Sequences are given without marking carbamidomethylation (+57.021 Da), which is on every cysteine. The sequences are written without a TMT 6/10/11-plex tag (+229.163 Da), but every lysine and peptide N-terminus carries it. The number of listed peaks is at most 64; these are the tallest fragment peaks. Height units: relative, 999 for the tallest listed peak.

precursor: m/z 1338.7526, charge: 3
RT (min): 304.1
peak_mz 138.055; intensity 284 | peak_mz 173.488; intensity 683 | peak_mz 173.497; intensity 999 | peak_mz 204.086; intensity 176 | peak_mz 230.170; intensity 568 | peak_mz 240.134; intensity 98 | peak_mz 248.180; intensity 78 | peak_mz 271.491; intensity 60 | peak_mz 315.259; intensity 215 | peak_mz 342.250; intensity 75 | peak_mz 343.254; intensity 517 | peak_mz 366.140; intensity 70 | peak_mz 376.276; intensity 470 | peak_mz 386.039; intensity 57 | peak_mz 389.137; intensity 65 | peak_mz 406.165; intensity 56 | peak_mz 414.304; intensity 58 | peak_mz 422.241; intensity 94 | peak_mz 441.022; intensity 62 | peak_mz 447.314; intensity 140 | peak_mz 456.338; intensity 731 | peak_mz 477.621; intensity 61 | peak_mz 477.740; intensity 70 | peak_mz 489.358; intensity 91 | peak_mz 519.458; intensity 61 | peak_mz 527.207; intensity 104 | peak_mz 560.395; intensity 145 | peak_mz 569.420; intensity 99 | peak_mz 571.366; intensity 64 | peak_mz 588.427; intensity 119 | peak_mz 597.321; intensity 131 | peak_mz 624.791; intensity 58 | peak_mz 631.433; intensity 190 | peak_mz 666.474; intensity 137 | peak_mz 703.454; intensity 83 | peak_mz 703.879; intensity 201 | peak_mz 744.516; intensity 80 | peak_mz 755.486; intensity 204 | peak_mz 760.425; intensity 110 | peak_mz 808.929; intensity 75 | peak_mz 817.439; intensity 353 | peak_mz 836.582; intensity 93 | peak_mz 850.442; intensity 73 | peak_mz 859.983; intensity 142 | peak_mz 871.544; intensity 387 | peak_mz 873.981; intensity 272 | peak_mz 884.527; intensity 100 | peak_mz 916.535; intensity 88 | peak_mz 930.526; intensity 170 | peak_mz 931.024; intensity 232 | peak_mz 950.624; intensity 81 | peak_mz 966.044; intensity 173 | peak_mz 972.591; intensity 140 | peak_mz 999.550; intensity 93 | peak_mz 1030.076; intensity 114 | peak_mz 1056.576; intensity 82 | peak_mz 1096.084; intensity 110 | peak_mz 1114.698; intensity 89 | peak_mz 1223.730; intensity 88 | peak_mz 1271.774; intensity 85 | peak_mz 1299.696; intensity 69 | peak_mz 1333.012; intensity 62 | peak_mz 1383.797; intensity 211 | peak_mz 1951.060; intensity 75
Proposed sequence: LLLADEN[Deamidated]GHVGGLNLLAAGAM[Oxidation]AGVPAASLVTPADVIK (medium, 75%) / LLLADEN[Deamidated]GHVGGLNLLAAGAMAGVP[Oxidation]AASLVTPADVIK (very low, 20%)
From protein: Solute carrier family 25 member 12 (SLC25A12, A0A8D1PGY1)
Species: Sus scrofa
Precursor neutral mass: 4013.236 Da
Marked peaks, assuming the first: 230.170 -> intact tag, 240.134 -> PAA internal, 315.259 -> a1, 343.254 -> b1, 376.276 -> y1, 456.338 -> b2, 489.358 -> y2, 569.420 -> b3, 588.427 -> y3, 597.321 -> b9++, 703.454 -> y4, 703.879 -> b12++, 755.486 -> b5, 760.425 -> b13++, 808.929 -> b14-NH3++, 817.439 -> b14++, 871.544 -> y6, 873.981 -> b15++, 884.527 -> b6, 930.526 -> b16++, 931.024 -> b16++ M+1, 966.044 -> b17++, 972.591 -> y7, 999.550 -> b7, 1030.076 -> b19++, 1056.576 -> b8, 1271.774 -> y10

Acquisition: The sample comes from Sus scrofa domesticus. The sample: strain: Large White; material: myocardial tissue. The protease used was trypsin. The peptide ions were fragmented by HCD; the mass spectrometer was Orbitrap Fusion.